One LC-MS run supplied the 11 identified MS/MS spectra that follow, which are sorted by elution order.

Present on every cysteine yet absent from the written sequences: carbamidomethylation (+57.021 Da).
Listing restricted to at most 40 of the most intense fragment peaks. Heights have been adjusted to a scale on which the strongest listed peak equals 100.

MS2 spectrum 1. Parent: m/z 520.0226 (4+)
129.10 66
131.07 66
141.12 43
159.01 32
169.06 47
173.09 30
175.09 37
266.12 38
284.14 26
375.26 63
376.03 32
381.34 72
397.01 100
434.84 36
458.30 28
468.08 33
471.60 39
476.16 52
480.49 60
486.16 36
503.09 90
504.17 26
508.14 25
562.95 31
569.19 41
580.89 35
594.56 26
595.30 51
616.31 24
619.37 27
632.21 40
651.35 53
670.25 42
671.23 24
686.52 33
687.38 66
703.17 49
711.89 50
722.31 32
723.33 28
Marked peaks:
y(3): 381.34
a(2): 131.07
y(14)++: 711.89
y(6): 670.25
y(5): 569.19
y(2)-H2O: 266.12
y(4): 468.08
b(2): 159.01
y(9)++: 458.30
y(2): 284.14
b(13)-H2O++: 616.31
Hits: {"SAPATVKPPANQSSATTSPHK": "90%"}
Formula: C88H145N27O31 | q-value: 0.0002 | Taxon: Drosophila melanogaster

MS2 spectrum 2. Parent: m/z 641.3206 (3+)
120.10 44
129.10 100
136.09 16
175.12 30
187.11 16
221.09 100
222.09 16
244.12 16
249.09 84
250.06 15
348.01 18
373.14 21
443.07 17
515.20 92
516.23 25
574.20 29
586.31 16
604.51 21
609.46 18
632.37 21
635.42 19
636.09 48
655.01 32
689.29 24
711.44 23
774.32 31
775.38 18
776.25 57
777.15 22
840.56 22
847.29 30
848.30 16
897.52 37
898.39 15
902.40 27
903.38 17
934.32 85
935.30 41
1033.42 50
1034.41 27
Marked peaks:
y(4): 515.20
y(13)++: 776.25
imm F: 120.10
y(15)++: 897.52
y(11)++: 655.01
y(6): 774.32
y(1): 175.12
y(7): 902.40
y(4) isotope: 516.23
y(12)++: 711.44
y(14)++: 840.56
y(10)++: 604.51
precursor-H2O+++: 635.42
y(6) isotope: 775.38
y(7) isotope: 903.38
a(5): 586.31
Hits: {"KNEEITGTFQMKPNER": "99%"}
Formula: C81H132N24O28S | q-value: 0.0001

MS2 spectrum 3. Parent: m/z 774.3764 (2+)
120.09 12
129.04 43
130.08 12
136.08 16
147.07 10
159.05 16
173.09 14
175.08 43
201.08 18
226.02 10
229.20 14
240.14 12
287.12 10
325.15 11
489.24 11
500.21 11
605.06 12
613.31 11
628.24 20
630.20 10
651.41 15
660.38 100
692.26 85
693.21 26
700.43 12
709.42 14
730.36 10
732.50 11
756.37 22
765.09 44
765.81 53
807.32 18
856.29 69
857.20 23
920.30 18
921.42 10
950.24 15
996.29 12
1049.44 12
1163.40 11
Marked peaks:
y(11)++: 660.38
y(6): 692.26
b(7): 856.29
precursor-H2O++: 765.09
y(1): 175.08
y(6) isotope: 693.21
b(7) isotope: 857.20
b(5): 628.24
a(2): 201.08
y(7): 807.32
y(8): 920.30
y(11)-H2O++: 651.41
b(2): 229.20
y(9): 1049.44
y(10): 1163.40
y(8) isotope: 921.42
y(2)-NH3: 287.12
Hits: {"LDRNEIDSGLMER": "99%"}
Formula: C62H106N20O24S | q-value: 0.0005 | Taxon: Drosophila melanogaster

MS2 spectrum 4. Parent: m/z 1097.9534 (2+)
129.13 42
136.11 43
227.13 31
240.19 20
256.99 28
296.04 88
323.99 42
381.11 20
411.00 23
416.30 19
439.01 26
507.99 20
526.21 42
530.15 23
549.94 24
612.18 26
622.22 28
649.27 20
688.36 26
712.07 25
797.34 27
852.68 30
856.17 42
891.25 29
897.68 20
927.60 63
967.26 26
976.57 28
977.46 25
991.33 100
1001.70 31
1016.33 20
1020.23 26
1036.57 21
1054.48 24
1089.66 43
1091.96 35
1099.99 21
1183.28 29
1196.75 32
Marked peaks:
a(2): 296.04
imm Y: 136.11
precursor-NH3++: 1089.66
b(2): 323.99
b(4): 526.21
y(10): 1183.28
y(8): 891.25
y(2)-H2O: 256.99
y(9): 1020.23
b(3): 411.00
b(4)-H2O: 507.99
Hits: {"CYSDIEEDYEESGEDVKK": "90%"}
Formula: C91H135N21O40S | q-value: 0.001

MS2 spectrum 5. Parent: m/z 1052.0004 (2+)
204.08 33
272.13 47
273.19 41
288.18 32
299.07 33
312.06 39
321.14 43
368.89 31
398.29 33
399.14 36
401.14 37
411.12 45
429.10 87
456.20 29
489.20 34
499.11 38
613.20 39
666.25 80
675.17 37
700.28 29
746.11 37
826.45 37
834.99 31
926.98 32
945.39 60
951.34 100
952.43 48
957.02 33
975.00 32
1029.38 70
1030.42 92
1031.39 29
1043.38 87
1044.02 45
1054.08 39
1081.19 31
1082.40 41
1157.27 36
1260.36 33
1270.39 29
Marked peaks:
b(4): 429.10
y(11): 945.39
b(4)-H2O: 411.12
b(6)-NH3: 613.20
a(4): 401.14
y(8): 746.11
y(7): 675.17
y(5): 489.20
y(14): 1260.36
y(3)-H2O: 299.07
y(2): 204.08
Hits: {"IDVTNSNVEADAGAAGEGDLGK": "90%"}
Formula: C85H139N25O37 | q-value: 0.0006 | Taxon: Drosophila melanogaster

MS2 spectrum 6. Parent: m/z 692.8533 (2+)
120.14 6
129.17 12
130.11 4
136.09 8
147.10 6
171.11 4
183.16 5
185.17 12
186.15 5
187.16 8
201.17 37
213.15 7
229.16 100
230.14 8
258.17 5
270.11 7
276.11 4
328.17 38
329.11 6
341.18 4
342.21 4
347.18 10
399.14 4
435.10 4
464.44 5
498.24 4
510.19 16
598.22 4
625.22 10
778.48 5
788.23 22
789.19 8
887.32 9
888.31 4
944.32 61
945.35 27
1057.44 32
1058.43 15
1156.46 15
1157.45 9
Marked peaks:
b(2): 229.16
y(8): 944.32
b(3): 328.17
a(2): 201.17
y(9): 1057.44
y(8) isotope: 945.35
y(6): 788.23
y(4): 510.19
y(9) isotope: 1058.43
y(10): 1156.46
y(1)-H2O: 129.17
y(3): 347.18
y(5): 625.22
y(7): 887.32
y(10) isotope: 1157.45
imm Y: 136.09
y(6) isotope: 789.19
y(1): 147.10
y(2)-H2O: 258.17
y(2): 276.11
y(7)-H2O++: 435.10
b(5): 498.24
y(7) isotope: 888.31
Hits: {"VEVLGVYDYAEK": "99%"}
Formula: C64H97N13O21 | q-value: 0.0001 | Taxon: Drosophila melanogaster

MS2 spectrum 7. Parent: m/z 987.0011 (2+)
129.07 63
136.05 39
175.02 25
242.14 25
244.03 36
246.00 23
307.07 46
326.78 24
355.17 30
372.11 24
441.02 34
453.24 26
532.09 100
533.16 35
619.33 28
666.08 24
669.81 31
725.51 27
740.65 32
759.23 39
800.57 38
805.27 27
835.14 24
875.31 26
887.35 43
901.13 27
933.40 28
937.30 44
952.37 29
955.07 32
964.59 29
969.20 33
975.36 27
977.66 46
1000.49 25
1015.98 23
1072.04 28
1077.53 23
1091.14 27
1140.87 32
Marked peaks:
b(5) or y(4): 532.09
y(1)-H2O: 129.07
precursor-H2O++: 977.66
y(2): 307.07
y(8): 887.35
y(6): 759.23
b(4)-NH3: 355.17
y(16)++: 901.13
y(9): 1000.49
b(4): 372.11
Hits: {"ATQACLLTNLGAVQPQCK": "90%"}
Formula: C82H141N25O27S2 | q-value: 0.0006 | Taxon: Drosophila melanogaster

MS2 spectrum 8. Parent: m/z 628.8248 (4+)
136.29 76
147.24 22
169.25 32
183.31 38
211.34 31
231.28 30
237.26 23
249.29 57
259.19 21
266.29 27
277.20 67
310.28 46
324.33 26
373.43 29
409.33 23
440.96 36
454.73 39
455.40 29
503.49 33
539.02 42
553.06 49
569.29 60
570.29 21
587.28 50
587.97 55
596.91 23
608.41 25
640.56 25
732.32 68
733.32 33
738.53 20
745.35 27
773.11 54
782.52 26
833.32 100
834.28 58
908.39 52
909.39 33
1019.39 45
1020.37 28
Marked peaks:
y(6): 833.32
imm Y: 136.29
y(5): 732.32
b(2): 277.20
y(4): 569.29
y(6) isotope: 834.28
a(2): 249.29
y(2): 310.28
y(8): 1019.39
y(5) isotope: 733.32
y(8) isotope: 1020.37
y(10)++: 608.41
b(10)-H2O++: 640.56
y(3): 409.33
y(1): 147.24
b(2)-H2O: 259.19
y(4) isotope: 570.29
b(12)-H2O++: 738.53
Hits: {"EFIPLLFHHYPVSVTYCVYK": "90%"}
Formula: C123H174N26O29S | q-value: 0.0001 | Taxon: Drosophila melanogaster

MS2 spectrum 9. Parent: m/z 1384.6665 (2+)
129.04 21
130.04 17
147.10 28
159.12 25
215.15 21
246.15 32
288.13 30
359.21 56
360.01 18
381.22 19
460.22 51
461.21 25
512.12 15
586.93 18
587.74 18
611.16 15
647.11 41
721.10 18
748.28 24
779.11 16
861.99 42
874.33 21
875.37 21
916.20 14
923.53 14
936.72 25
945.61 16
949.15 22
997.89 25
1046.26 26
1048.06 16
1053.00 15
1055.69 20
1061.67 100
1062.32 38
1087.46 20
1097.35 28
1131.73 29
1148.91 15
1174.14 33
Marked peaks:
y(18)++: 1061.67
y(3): 359.21
y(4): 460.22
b(14)++: 861.99
b(6): 647.11
b(18)++: 1062.32
b(10): 1174.14
y(2): 246.15
y(1): 147.10
y(10): 1046.26
imm W: 159.12
y(8): 874.33
y(1)-H2O: 129.04
y(3) isotope: 360.01
b(8): 916.20
Hits: {"TATEEDIREEFSQWGDVESVTIVK": "90%"}
Formula: C120H186N30O45 | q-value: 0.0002 | Taxon: Drosophila melanogaster

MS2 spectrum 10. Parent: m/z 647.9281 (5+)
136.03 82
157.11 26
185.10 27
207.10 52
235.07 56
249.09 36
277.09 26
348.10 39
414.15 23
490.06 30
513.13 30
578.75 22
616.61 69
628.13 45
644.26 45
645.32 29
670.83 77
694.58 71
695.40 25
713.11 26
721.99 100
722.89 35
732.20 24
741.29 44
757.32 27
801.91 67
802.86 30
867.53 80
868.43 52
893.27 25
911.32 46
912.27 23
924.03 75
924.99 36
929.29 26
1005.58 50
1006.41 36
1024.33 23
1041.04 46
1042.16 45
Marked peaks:
y(12)++: 721.99
imm Y: 136.03
y(14)++: 867.53
y(16)+++: 670.83
y(15)++: 924.03
y(17)+++: 694.58
y(13)++: 801.91
y(16)++: 1005.58
y(17)++: 1041.04
b(8)-H2O: 911.32
y(5): 644.26
b(5): 628.13
b(6): 741.29
a(2): 249.09
b(4): 513.13
y(6): 757.32
b(8): 929.29
b(2): 277.09
y(18)+++: 732.20
b(9)-H2O or y(26)-H2O+++: 1024.33
b(8)-H2O isotope: 912.27
b(3): 414.15
y(14)+++ or b(10)++: 578.75
Hits: {"FEHVDISTIIAYLMCPKDESEINNIRK": "99%"}
Formula: C142H227N37O45S2 | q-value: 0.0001 | Taxon: Drosophila melanogaster

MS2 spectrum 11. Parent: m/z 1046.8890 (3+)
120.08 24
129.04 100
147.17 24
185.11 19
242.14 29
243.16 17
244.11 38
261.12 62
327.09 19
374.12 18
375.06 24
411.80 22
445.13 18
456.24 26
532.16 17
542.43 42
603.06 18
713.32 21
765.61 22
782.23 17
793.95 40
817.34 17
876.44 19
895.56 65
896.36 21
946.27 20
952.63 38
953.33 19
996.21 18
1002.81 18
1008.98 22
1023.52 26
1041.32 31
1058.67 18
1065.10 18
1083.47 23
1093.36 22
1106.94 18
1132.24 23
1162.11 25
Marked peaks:
y(1)-H2O: 129.04
y(16)++: 895.56
y(2): 261.12
y(10)++: 542.43
y(17)++: 952.63
y(2)-NH3: 244.11
b(2): 242.14
b(4): 456.24
b(8): 1023.52
y(1): 147.17
imm F: 120.08
y(10): 1083.47
y(20)++: 1132.24
y(14)++: 765.61
b(6): 713.32
b(7): 876.44
y(4): 445.13
y(19)++: 1058.67
y(3): 374.12
y(8): 817.34
y(5): 532.16
Hits: {"LKVDQEYFLVNPYGLLYHEITASALNK": "99%"}
Formula: C147H224N34O42 | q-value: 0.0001 | Taxon: Drosophila melanogaster

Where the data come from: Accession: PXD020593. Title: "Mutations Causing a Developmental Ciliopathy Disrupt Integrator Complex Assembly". Species in the dataset: Drosophila melanogaster and Homo sapiens. Nuclear extracts, anti-FLAG agarose immunoprecipitation, S-Trap digestion with trypsin; nanoLC-MS/MS on C18 PepMap column, Orbitrap Fusion, positive mode top-speed DDA with ion-trap CID MS/MS, label free. Conditions of this sample: strain: S2. The protein sample was treated with trypsin for digestion. Spectra were acquired on Orbitrap Fusion. Low-resolution MS/MS; allow 0.5 m/z on fragment masses.